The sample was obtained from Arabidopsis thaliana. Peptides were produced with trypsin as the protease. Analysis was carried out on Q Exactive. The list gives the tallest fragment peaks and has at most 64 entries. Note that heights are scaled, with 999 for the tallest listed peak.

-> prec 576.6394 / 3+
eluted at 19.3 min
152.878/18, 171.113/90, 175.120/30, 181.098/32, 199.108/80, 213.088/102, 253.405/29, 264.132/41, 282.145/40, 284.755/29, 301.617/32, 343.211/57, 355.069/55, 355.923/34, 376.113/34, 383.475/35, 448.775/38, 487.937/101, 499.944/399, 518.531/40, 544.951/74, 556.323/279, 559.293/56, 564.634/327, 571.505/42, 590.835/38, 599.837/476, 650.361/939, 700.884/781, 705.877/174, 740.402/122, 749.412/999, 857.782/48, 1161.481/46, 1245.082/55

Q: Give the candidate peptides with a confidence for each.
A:
* (+42.01)-STPTTSGSAAKPTRPAR (confidence 0.99)

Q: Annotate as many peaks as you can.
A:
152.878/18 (unassigned), 171.113/90 (TP-CO internal), 175.120/30 (y1), 181.098/32 (TP-H2O internal), 199.108/80 (TP internal), 213.088/102 (b2-H2O), 253.405/29 (unassigned), 264.132/41 (unassigned), 282.145/40 (unassigned), 284.755/29 (unassigned), 301.617/32 (unassigned), 343.211/57 (y3), 355.069/55 (unassigned), 355.923/34 (unassigned), 376.113/34 (unassigned), 383.475/35 (unassigned), 448.775/38 (y8^2), 487.937/101 (unassigned), 499.944/399 (y15^3), 518.531/40 (unassigned), 544.951/74 (unassigned), 556.323/279 (y11^2), 559.293/56 (unassigned), 564.634/327 (unassigned), 571.505/42 (unassigned), 590.835/38 (y12-H2O^2), 599.837/476 (y12^2), 650.361/939 (y13^2), 700.884/781 (y14^2), 705.877/174 (unassigned), 740.402/122 (y15-H2O^2), 749.412/999 (y15^2), 857.782/48 (unassigned), 1161.481/46 (unassigned), 1245.082/55 (unassigned)